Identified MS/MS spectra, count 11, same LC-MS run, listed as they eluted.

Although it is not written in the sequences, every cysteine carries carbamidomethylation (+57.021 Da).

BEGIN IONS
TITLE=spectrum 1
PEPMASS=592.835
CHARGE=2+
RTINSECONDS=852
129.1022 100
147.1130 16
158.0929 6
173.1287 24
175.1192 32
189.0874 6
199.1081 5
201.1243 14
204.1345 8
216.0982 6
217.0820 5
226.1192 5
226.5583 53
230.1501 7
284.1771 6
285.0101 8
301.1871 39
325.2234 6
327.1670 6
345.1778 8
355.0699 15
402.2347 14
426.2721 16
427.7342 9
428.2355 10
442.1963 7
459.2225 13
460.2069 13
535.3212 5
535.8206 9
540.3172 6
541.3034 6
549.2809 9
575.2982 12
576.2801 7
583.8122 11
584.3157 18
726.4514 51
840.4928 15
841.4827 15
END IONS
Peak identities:
* 129.1022 = y(1)-H2O
* 147.1130 = y(1)
* 189.0874 = a(2)
* 204.1345 = y(2)
* 217.0820 = b(2)
* 301.1871 = y(3)
* 325.2234 = PVK internal
* 327.1670 = b(3)-H2O
* 345.1778 = b(3)
* 402.2347 = y(4)
* 426.2721 = PVKT internal
* 442.1963 = b(4)-NH3
* 459.2225 = b(4)
* 535.3212 = y(10) 2+
* 726.4514 = y(7)
* 840.4928 = y(8)
Candidate: DTKNPVKTPGK - 0.99
Molecular formula: C51H89N15O17; Calculated mass: 1183.6561 Da; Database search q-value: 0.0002; Organism: Fervidobacterium pennivorans; Precursor neutral mass: 1183.655 Da

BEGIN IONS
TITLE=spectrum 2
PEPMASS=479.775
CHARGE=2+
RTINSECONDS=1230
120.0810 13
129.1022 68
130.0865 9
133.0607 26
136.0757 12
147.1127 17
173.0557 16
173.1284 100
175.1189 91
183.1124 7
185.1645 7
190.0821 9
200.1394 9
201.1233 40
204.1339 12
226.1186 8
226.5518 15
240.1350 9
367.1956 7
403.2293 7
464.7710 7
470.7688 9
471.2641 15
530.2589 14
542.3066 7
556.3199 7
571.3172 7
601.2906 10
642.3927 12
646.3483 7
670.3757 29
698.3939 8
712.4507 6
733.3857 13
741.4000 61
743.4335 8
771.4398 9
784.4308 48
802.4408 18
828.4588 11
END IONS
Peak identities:
* 173.1284 = a(2)
* 175.1189 = y(1)
* 183.1124 = b(2)-H2O
* 201.1233 = b(2)
* 403.2293 = y(3)
* 470.7688 = prec-H2O 2+
* 471.2641 = prec-NH3 2+
* 542.3066 = y(4)-NH3
* 556.3199 = b(5)
* 741.4000 = y(6)-NH3
* 784.4308 = b(7)
Candidate: SLAQRLDR - 0.85
Molecular formula: C39H71N15O13; Calculated mass: 957.5356 Da; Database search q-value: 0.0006; Organism: Fervidobacterium pennivorans; Precursor neutral mass: 957.535 Da

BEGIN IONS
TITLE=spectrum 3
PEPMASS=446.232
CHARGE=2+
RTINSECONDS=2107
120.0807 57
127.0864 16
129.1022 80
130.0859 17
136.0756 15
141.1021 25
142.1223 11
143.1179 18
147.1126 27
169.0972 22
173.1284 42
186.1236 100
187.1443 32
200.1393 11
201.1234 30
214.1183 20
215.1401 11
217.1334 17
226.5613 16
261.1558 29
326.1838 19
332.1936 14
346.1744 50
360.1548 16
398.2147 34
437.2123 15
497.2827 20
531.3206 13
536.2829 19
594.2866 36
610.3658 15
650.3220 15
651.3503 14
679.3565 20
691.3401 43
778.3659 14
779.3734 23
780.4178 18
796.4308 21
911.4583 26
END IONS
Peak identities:
* 120.0807 = Imm-F
* 129.1022 = y(1)-H2O
* 130.0859 = y(1)-NH3
* 147.1126 = y(1)
* 173.1284 = a(2)
* 201.1234 = b(2)
* 261.1558 = y(2)
* 332.1936 = y(3)
* 346.1744 = y(6) 2+
* 360.1548 = PFD internal
* 594.2866 = y(5)
* 691.3401 = y(6)
* 778.3659 = y(7)
Candidate: ISPFDANK - 0.99
Molecular formula: C40H62N10O13; Calculated mass: 890.4498 Da; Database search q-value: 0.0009; Organism: Fervidobacterium pennivorans; Precursor neutral mass: 890.449 Da
Further peaks fit a co-eluting peptide: NVLTDGEIVHNK (3+, m/z 446.91): b(2) 214.1183, y(3) 398.2147, y(4) 497.2827, y(5) 610.3658, y(7) 796.4308, y(8) 911.4583

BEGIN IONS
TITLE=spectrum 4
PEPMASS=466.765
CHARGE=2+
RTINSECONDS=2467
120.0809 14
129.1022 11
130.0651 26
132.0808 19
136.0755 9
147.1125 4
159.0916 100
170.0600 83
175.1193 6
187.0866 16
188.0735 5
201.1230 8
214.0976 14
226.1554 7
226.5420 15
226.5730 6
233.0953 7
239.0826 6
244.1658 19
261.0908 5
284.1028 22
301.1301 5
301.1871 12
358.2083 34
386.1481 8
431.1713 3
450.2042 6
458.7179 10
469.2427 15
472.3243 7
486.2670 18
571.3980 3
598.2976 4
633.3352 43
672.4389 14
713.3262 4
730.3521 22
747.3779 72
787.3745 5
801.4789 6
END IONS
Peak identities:
* 175.1193 = y(1)
* 233.0953 = a(2)
* 261.0908 = b(2)
* 472.3243 = y(4)
* 571.3980 = y(5)
* 672.4389 = y(6)
* 801.4789 = y(7)
Candidate: METVVVVR - 0.90
Molecular formula: C40H73N11O12S; Calculated mass: 931.5161 Da; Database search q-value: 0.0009; Organism: Fervidobacterium pennivorans; Precursor neutral mass: 931.515 Da
Further peaks fit a co-eluting peptide: WNFQGGPK (2+, m/z 467.23): y(1) 147.1125, y(2) 244.1658, b(2) 301.1301, y(3) 301.1871, y(4) 358.2083, y(5) 486.2670, y(6) 633.3352, y(7) 747.3779

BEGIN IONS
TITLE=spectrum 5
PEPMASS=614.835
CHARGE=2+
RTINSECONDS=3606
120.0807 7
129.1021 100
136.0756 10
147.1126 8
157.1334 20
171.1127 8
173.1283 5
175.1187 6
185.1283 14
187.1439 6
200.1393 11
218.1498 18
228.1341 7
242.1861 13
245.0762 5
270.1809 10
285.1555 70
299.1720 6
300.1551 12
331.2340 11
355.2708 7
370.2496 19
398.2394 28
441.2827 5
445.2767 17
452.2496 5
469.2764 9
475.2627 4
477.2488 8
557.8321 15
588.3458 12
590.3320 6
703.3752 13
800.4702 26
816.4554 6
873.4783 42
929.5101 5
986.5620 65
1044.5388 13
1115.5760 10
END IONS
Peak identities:
* 129.1021 = y(1)-H2O
* 147.1126 = y(1)
* 157.1334 = a(2)
* 185.1283 = b(2)
* 200.1393 = y(2)-H2O
* 218.1498 = y(2)
* 300.1551 = b(3)
* 477.2488 = y(4)
* 590.3320 = y(5)
* 800.4702 = y(7)
* 929.5101 = y(8)
* 1044.5388 = y(9)
* 1115.5760 = y(10)
Candidate: IADEPLLCVAK - 0.99
Molecular formula: C54H93N13O17S; Calculated mass: 1227.6533 Da; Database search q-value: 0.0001; Organism: Fervidobacterium pennivorans; Precursor neutral mass: 1227.655 Da

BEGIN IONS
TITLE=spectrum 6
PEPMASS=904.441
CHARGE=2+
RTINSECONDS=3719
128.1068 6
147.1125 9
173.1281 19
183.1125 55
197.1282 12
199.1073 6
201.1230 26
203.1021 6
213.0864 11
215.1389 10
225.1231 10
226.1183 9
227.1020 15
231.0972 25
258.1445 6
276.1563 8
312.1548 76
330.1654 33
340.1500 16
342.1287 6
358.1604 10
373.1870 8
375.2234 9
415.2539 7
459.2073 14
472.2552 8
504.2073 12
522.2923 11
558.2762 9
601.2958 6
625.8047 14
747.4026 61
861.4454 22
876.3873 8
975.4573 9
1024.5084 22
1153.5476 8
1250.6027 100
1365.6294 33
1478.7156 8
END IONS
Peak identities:
* 147.1125 = y(1)
* 173.1281 = a(2)
* 183.1125 = b(2)-H2O
* 199.1073 = PE-CO internal
* 201.1230 = b(2)
* 203.1021 = TE-CO internal
* 213.0864 = DP internal
* 226.1183 = PQ internal
* 227.1020 = PE internal
* 231.0972 = TE internal
* 258.1445 = y(2)-H2O
* 276.1563 = y(2)
* 312.1548 = b(3)-H2O
* 330.1654 = b(3)
* 340.1500 = EID-H2O internal
* 342.1287 = DPE internal
* 358.1604 = EID internal
* 373.1870 = PQF internal
* 375.2234 = y(3)
* 459.2073 = TEID internal
* 472.2552 = PQFV internal
* 504.2073 = PEYN internal
* 522.2923 = y(4)
* 558.2762 = b(5)
* 601.2958 = PQFVE internal
* 625.8047 = y(10) 2+
* 747.4026 = y(6)
* 861.4454 = y(7)
* 1024.5084 = y(8)
* 1153.5476 = y(9)
* 1250.6027 = y(10)
* 1365.6294 = y(11)
* 1478.7156 = y(12)
Candidate: VTEIDPEYNPQFVEK - 0.99
Molecular formula: C82H122N18O28; Calculated mass: 1806.8676 Da; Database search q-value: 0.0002; Organism: Fervidobacterium pennivorans; Precursor neutral mass: 1806.867 Da

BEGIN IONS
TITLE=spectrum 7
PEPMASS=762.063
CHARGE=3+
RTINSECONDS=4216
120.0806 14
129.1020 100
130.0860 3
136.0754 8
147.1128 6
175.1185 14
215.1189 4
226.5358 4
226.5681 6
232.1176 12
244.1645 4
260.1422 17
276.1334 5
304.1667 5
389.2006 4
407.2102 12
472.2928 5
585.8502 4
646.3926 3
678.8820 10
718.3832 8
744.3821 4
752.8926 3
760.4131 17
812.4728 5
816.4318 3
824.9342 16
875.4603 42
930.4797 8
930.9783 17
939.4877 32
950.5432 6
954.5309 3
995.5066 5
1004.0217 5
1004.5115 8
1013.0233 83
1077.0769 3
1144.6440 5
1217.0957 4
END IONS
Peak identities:
* 120.0806 = Imm-F
* 136.0754 = Imm-Y
* 175.1185 = y(1)
* 260.1422 = b(2)
* 276.1334 = FQ internal
* 389.2006 = b(3)-H2O
* 407.2102 = b(3)
* 585.8502 = y(10) 2+
* 678.8820 = y(12) 2+
* 718.3832 = y(18) 3+
* 760.4131 = y(13) 2+
* 812.4728 = y(7)-NH3
* 824.9342 = y(14) 2+
* 875.4603 = y(15) 2+
* 930.4797 = y(16)-H2O 2+
* 930.9783 = y(16)-NH3 2+
* 939.4877 = y(16) 2+
* 1004.0217 = y(17)-H2O 2+
* 1004.5115 = y(17)-NH3 2+
* 1013.0233 = y(17) 2+
* 1077.0769 = y(18) 2+
Candidate: MKFQTEYGEVEITVNAIRR - 0.99
Molecular formula: C100H162N28O31S; Calculated mass: 2283.1682 Da; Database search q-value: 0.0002; Organism: Fervidobacterium pennivorans; Precursor neutral mass: 2283.167 Da

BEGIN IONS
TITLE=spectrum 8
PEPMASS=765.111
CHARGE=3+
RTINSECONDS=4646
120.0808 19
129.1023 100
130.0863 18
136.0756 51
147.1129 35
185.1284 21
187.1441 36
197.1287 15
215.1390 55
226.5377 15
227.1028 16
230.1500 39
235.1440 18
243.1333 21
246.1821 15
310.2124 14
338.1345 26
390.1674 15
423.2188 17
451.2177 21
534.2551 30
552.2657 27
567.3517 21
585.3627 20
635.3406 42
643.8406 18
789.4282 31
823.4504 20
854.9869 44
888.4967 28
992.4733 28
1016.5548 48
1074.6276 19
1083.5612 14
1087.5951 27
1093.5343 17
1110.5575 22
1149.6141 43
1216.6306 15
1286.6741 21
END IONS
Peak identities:
* 129.1023 = y(1)-H2O
* 130.0863 = y(1)-NH3
* 136.0756 = Imm-Y
* 147.1129 = y(1)
* 215.1390 = a(2)
* 243.1333 = b(2)
* 246.1821 = y(2)
* 310.2124 = PLV internal
* 390.1674 = PEY internal
* 567.3517 = b(5)-H2O
* 585.3627 = b(5)
* 635.3406 = y(5)
* 643.8406 = y(12) 2+
* 854.9869 = y(16) 2+
* 1149.6141 = y(11)
* 1286.6741 = y(12)
Candidate: ELTKIPLVLHGASSVLPEYVK - 0.90
Molecular formula: C107H177N25O30; Calculated mass: 2292.3093 Da; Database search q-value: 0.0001; Organism: Fervidobacterium pennivorans; Precursor neutral mass: 2292.311 Da

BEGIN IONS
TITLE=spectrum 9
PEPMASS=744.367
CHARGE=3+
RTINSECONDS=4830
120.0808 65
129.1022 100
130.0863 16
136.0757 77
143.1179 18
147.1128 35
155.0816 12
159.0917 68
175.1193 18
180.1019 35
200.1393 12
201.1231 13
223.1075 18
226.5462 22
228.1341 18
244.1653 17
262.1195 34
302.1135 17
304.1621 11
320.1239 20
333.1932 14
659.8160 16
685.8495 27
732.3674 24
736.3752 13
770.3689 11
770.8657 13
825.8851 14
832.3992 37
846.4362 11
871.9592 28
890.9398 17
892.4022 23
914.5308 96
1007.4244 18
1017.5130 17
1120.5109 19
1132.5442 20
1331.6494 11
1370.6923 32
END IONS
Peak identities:
* 120.0808 = Imm-F
* 136.0757 = Imm-Y
* 175.1193 = y(1)
* 223.1075 = a(2)
* 304.1621 = y(2)
* 320.1239 = b(3)-H2O
* 333.1932 = GFK internal
* 732.3674 = y(6)
* 770.3689 = y(13) 2+
* 770.8657 = y(13) 2+ iso1
* 825.8851 = y(14)-NH3 2+
* 890.9398 = y(15) 2+
* 892.4022 = y(7)
* 1007.4244 = y(8)
* 1120.5109 = y(9)
Candidate: YSSILQSGFKLDCPFSPER - 0.90
Molecular formula: C100H151N25O31S; Calculated mass: 2230.0729 Da; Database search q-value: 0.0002; Organism: Fervidobacterium pennivorans; Precursor neutral mass: 2230.079 Da

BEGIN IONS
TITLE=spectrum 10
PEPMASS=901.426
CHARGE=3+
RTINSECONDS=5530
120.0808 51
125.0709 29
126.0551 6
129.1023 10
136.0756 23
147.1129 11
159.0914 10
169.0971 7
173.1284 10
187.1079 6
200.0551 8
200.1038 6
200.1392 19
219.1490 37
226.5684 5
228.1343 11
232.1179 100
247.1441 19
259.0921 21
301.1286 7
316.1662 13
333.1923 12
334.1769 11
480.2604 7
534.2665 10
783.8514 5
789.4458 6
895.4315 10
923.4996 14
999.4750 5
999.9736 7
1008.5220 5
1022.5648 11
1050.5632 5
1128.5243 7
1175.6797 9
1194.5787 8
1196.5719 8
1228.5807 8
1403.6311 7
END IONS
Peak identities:
* 120.0808 = Imm-F
* 129.1023 = y(1)-H2O
* 147.1129 = y(1)
* 159.0914 = Imm-W
* 200.1038 = AQ internal
* 219.1490 = a(2)
* 232.1179 = y(3)-NH3 2+
* 247.1441 = b(2)
* 259.0921 = EE internal
* 301.1286 = WN internal
* 316.1662 = b(3)-H2O
* 333.1923 = y(2)
* 334.1769 = b(3)
* 480.2604 = y(3)
* 895.4315 = y(7)
* 999.4750 = y(16) 2+
* 999.9736 = y(16) 2+ iso1
* 1008.5220 = y(8)
* 1128.5243 = y(18) 2+
* 1194.5787 = y(10)
* 1196.5719 = y(20)-CH4SO 2+
* 1228.5807 = y(20) 2+
Candidate: VFSIEEWNLM(+15.99)DKGEISEAQFWK - 0.90
Molecular formula: C124H180N28O38S; Calculated mass: 2701.2734 Da; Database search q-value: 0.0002; Organism: Fervidobacterium pennivorans; Precursor neutral mass: 2701.256 Da
Further peaks fit a co-eluting peptide: NLLNNAHYAYDNYLVYLIHYSK (3+, m/z 901.12): b(2) 228.1343, y(4) 534.2665, y(7) 923.4996, y(8) 1022.5648, b(12) 1403.6311

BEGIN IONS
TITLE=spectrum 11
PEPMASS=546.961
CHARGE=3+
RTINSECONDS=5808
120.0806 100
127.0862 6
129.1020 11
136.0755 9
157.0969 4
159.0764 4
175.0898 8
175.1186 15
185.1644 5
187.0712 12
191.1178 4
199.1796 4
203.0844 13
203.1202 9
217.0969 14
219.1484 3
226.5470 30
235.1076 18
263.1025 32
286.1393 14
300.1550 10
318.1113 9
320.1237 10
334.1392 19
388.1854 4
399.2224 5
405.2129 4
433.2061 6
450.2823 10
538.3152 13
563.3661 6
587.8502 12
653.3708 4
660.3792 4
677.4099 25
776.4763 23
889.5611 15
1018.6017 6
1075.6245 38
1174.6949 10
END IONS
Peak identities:
* 120.0806 = Imm-F
* 129.1020 = VG-CO internal
* 157.0969 = VG internal
* 159.0764 = DA-CO internal
* 175.0898 = AM-CO internal
* 175.1186 = y(1)
* 187.0712 = DA internal
* 203.0844 = AM internal
* 235.1076 = a(2)
* 263.1025 = b(2)
* 286.1393 = VGE internal
* 300.1550 = GEL internal
* 318.1113 = DAM internal
* 334.1392 = b(3)
* 399.2224 = VGEL internal
* 450.2823 = y(3)
* 538.3152 = y(9) 2+
* 563.3661 = y(4)
* 587.8502 = y(10) 2+
* 653.3708 = y(11) 2+
* 660.3792 = y(5)-NH3
* 677.4099 = y(5)
* 776.4763 = y(6)
* 889.5611 = y(7)
* 1018.6017 = y(8)
* 1075.6245 = y(9)
* 1174.6949 = y(10)
Candidate: FDAMVGELVNIFKR - 0.99
Molecular formula: C75H119N19O20S; Calculated mass: 1637.8599 Da; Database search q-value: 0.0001; Organism: Fervidobacterium pennivorans; Precursor neutral mass: 1637.861 Da

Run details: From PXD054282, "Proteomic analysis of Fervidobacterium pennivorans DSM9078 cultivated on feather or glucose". organism=Fervidobacterium pennivorans DSM 9078. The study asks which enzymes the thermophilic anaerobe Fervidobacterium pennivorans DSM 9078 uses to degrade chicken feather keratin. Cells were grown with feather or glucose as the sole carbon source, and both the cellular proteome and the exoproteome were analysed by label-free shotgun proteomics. Conditions of this sample: strain: DSM 9078; genome: CP003260. Protease for the digest: trypsin. MS used: Orbitrap Exploris 480.